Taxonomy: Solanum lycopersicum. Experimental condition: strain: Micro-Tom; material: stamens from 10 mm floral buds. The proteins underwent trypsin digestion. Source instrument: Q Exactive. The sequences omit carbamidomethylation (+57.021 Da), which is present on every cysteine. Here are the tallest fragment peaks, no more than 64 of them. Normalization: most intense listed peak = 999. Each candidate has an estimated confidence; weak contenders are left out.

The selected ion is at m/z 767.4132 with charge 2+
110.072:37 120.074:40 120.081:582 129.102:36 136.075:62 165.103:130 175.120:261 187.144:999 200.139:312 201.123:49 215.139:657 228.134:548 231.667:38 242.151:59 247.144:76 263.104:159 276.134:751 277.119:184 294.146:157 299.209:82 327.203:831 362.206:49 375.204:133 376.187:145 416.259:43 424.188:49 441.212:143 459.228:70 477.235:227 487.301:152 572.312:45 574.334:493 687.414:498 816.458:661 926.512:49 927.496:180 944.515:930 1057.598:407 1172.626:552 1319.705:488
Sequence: TLFDLQEISAQIR
P(correct): 90%
Precursor error: -5.2 ppm; Share of listed intensity explained: 68%; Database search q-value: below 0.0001; Protein's organism: Solanum lycopersicum; Stretches of unproven order: T1-L2, Q11-I12
Ion assignments:
mz,ion
120.081,imm. F
175.120,y1
187.144,a2
201.123,internal IS
215.139,b2
242.151,internal LQ
263.104,internal FD
362.206,b3
376.187,internal LFD
416.259,y3
459.228,b4-H2O
477.235,b4
487.301,y4
572.312,b5-H2O
574.334,y5
687.414,y6
816.458,y7
926.512,y8-H2O
927.496,y8-NH3
944.515,y8
1057.598,y9
1172.626,y10
1319.705,y11